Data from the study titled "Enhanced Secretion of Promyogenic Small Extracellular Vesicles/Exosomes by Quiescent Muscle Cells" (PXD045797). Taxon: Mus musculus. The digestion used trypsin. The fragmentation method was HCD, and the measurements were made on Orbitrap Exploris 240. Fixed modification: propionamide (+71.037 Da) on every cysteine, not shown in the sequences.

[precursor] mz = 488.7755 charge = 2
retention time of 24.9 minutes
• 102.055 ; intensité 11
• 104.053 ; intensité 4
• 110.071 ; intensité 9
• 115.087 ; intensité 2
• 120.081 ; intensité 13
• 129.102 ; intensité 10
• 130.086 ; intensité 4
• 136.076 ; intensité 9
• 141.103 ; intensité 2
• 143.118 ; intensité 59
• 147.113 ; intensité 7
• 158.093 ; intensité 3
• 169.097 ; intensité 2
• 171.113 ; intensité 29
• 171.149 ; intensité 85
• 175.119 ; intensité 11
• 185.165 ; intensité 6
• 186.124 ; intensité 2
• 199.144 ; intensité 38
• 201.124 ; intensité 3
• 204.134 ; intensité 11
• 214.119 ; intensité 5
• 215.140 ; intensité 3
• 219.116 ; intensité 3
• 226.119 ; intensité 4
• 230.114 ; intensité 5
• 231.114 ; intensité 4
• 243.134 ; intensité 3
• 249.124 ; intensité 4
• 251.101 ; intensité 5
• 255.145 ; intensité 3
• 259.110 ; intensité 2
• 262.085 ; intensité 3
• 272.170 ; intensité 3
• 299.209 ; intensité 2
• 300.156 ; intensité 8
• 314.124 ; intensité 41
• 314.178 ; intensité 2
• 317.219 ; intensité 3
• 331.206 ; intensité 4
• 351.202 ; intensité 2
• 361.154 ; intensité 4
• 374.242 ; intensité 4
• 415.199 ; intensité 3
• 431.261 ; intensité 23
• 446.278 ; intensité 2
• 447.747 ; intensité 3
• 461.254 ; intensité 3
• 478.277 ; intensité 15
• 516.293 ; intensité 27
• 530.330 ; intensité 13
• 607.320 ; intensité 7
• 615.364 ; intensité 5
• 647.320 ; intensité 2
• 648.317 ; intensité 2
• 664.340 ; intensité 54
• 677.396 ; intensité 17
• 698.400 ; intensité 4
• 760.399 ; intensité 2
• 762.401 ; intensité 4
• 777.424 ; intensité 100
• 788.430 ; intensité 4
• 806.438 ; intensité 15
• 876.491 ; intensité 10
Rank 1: [+42.0106]-KEFILER
Confidence in the match: low
Also possible: [+42.0106]-KEFLLER (low); K[+42.0106]EFILER (very low)
Observed mass: 975.536 Da
Ions assigned for the first candidate:
175.12 → y1
530.33 → y4
677.40 → y5
806.44 → y6
171.11 → b1
300.16 → b2
158.09 → y1-NH3
788.43 → y6-H2O
143.12 → a1
374.24 → internal FIL
102.06 → imm E
120.08 → imm F
Another precursor seems to contribute: VVLGEFGVR (2+), giving b2 199.14, y3 331.21, y4 478.28, y5 607.32, y6 664.34, y7 777.42, y8 876.49